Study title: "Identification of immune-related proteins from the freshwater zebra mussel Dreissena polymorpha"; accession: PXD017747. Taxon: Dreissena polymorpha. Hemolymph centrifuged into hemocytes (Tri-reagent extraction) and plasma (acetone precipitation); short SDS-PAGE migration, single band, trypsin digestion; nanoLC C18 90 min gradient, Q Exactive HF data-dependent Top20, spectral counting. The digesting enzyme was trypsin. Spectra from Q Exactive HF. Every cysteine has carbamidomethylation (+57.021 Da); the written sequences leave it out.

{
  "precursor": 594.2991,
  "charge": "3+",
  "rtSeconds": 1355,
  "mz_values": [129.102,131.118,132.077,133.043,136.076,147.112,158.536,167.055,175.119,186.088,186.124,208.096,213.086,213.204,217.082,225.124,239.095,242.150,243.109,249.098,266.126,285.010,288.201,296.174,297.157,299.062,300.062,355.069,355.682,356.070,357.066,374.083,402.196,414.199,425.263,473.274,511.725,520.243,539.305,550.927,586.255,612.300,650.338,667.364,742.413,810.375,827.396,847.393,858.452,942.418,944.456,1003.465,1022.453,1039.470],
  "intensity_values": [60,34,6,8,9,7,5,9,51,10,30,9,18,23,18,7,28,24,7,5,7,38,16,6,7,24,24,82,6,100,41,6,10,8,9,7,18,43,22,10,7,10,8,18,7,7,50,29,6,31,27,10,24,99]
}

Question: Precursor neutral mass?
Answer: 1779.875 Da, where the mass equals 3 times (m/z − 1.00728).

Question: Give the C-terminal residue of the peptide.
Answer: R (arginine).

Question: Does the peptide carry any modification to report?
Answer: None to report.

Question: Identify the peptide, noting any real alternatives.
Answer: LQGKTDVPDCQNHIR (0.99)

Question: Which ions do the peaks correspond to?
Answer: 133.04 imm. C(cam); 175.12 y1; 225.12 b2-NH3; 242.15 b2; 288.20 y2; 402.20 internal GKTD; 414.20 y6(2+); 425.26 y3; 511.73 y8-NH3(2+); 520.24 y8(2+); 539.31 y4; 650.34 y5-NH3; 667.36 y5; 742.41 b7; 810.38 y6-NH3; 827.40 y6; 942.42 y7; 1022.45 y8-NH3; 1039.47 y8

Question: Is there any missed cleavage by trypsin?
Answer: 1 missed, following K4.

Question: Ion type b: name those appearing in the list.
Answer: b2 and b7.